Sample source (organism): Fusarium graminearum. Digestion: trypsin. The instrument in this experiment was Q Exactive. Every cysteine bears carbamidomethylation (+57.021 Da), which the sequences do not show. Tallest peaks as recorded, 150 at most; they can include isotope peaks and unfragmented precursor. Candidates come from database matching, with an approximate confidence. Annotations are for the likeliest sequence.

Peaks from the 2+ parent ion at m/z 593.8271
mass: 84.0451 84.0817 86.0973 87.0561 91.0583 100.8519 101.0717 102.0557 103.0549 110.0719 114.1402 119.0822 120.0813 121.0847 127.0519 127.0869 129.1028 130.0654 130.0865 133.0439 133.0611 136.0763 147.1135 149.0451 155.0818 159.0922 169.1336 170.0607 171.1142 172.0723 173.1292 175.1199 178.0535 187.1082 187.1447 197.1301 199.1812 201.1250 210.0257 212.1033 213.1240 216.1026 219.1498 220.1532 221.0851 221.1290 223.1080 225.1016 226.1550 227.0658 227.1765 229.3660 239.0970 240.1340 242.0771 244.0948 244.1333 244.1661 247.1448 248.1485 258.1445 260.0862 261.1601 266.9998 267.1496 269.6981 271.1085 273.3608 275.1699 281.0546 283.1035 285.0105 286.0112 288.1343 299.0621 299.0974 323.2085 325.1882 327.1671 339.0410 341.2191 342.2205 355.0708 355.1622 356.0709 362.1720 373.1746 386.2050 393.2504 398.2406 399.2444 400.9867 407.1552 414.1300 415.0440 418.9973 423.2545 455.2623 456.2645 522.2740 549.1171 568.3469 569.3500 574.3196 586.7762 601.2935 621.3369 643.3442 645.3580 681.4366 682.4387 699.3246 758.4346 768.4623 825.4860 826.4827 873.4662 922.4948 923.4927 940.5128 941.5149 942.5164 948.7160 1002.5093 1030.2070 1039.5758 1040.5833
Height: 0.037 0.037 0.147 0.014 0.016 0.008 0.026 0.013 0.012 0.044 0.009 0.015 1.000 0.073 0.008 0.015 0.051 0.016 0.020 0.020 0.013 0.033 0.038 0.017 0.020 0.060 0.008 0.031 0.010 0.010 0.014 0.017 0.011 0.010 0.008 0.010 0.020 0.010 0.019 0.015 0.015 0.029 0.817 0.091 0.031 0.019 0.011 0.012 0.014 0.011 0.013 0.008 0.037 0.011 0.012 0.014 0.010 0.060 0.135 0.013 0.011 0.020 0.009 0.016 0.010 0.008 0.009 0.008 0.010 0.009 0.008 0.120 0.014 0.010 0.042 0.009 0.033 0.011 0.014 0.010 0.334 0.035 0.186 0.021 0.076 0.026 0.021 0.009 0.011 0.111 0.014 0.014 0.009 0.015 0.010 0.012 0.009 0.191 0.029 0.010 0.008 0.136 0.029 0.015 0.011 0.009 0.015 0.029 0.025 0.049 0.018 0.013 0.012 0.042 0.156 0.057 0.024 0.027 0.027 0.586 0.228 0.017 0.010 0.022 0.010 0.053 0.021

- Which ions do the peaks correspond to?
  y1+ at 147.11 | y2+ at 244.17 | y3+ at 341.22 | y4+ at 398.24 | y5+ at 455.26 | y6+ at 568.35 | y7+ at 681.44 | y8+ at 768.46 | y9+ at 825.49 | y10+ at 940.51 | y11+ at 1039.58 | b2+ at 247.14 | b3+ at 362.17 | y1-H2O+ at 129.10 | y1-NH3+ at 130.09 | y2-H2O+ at 226.16 | y3-H2O+ at 323.21 | y10-H2O+ at 922.49 | y10-NH3+ at 923.49 | b6-H2O+ at 601.29 | a2+ at 219.15 | int GP-CO at 127.09 | int GP at 155.08 | int LG at 171.11 | int SI-CO at 173.13 | int IL-CO at 199.18 | int SI at 201.13 | int GGP at 212.10 | int IL at 227.18 | int GSI-H2O at 240.13 | int DGS-H2O at 242.08 | int GSI at 258.14 | int DGS at 260.09 | int LGGP at 325.19 | int DGSI at 373.17 | imm(K-NH3) at 84.08 | imm(L/I) at 86.10 | imm(F) at 120.08 | imm(F) 13C at 121.08 | a2+ 13C at 220.15 | b2+ 13C at 248.15 | y3+ 13C at 342.22 | y4+ 13C at 399.24 | y5+ 13C at 456.26 | y6+ 13C at 569.35 | y7+ 13C at 682.44 | y9+ 13C at 826.48 | y10+ 13C at 941.51 | y10+ 13C2 at 942.52 | y11+ 13C at 1040.58

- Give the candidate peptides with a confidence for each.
  1. FVDGSILGGPPK (confidence 99%)

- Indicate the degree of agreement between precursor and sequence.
  theoretical_mz=593.8270; error=+0.2 ppm.

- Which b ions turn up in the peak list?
  b2 and b3.

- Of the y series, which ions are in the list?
  y1, y2, y3, y4, y5, y6, y7, y8, y9, y10 and y11.